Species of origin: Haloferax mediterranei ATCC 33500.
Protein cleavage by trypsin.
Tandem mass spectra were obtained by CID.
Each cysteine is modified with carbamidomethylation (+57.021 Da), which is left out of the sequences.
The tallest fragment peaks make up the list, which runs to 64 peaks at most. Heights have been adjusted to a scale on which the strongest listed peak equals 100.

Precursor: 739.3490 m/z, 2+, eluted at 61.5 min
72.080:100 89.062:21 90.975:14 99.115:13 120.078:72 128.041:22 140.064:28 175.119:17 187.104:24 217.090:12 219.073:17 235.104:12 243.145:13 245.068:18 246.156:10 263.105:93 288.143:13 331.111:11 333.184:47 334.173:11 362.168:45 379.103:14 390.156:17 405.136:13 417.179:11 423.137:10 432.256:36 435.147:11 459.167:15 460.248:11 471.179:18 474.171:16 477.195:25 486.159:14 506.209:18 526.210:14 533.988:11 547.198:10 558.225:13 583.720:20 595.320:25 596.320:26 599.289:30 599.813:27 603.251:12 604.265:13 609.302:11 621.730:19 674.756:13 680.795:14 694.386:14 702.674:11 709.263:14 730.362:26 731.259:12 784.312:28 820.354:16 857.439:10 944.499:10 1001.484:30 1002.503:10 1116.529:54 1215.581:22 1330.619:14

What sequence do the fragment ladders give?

In neutral form, the 2+ precursor at m/z 739.3490 has a mass of 1476.683 Da.

The y series is read from the C-terminus and starts from water plus a proton (19.018):
y1 175.119: +156.101 = R
y2 246.156: +71.037 = A
y3 333.184: +87.028 = S
y4 432.256: +99.072 = V
y5 595.320: +163.064 = Y
y6 694.386: +99.066 = V
y7 857.439: +163.053 = Y
y? 1116.529: +259.090 = perhaps C(+57.02) + V, or M + Q (order unknown)
y? 1215.581: +99.052 = V
y? 1330.619: +115.038 = D
Delta mass, final y ion to intact peptide (MH+): 147.07 = F

b series, N-terminal end first, starting from the mass of a proton (1.007):
b2 263.105: +262.098 = perhaps D + F, or M + M (order unknown)
b3 362.168: +99.063 = V
b4 477.195: +115.027 = D
b? 784.312: +307.117 = perhaps C(+57.02) + F (order unknown)

Given the precursor mass, the b ion at 477.195 and the y ion at 857.439 break bonds that are 144.06 apart: perhaps G + S (order unknown)

From these steps alone: FDVD[144.06]YVYVSAR.

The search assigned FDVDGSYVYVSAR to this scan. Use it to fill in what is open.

144.06 = GS (calculated 144.053)
The whole peptide comes to 1476.689 Da, against 1476.683 measured.

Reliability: almost certain
Peaks accounted for:
  72.080 imm V
  120.078 imm F
  175.119 y1
  235.104 a2
  246.156 y2
  263.105 b2
  333.184 y3
  334.173 a3
  362.168 b3
  432.256 y4
  477.195 b4
  595.320 y5
  599.289 y11-H2O 2+
  603.251 b6-H2O
  694.386 y6
  784.312 b7
  857.439 y7
  944.499 y8
  1116.529 y10
  1215.581 y11
  1330.619 y12